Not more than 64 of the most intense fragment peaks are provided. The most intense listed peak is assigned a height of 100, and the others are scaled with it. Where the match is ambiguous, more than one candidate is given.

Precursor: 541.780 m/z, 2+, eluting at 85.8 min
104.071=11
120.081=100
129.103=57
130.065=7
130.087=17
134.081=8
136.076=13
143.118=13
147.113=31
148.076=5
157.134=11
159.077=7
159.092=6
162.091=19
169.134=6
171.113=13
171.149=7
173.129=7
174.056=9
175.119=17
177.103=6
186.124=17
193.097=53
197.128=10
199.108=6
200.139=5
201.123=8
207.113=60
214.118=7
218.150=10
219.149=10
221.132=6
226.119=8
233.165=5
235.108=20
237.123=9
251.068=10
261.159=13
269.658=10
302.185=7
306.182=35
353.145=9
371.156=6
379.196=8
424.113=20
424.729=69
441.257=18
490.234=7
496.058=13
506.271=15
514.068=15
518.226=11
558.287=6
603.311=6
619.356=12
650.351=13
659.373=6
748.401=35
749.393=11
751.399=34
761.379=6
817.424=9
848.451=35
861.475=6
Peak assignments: 147.113 = y1 | 218.150 = y2 | 650.351 = y5 | 751.399 = y6 | 848.451 = y7 | 424.729 = y7^2 | 235.108 = b2 | 129.103 = y1-H2O | 130.087 = y1-NH3 | 200.139 = y2-H2O | 201.123 = y2-NH3 | 207.113 = a2 | 353.145 = int. PTD(+57.02)-H2O | 371.156 = int. PTD(+57.02) | 518.226 = int. PTD(+57.02)F | 120.081 = imm. F
Rank 1: FSPTD(+57.02)FLAK
Match confidence: medium
Observed mass: 1081.545 Da

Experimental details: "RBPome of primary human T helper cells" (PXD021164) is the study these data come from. Sample origin: Homo sapiens. Sample details: material: CD4+ T helper cells (TH0 culture); treatment: UV crosslinking; extract: oligo-dT RNA interactome capture eluate, RNase treated. The sample was digested using trypsin. Spectra from Q Exactive HF, fragmentation method HCD.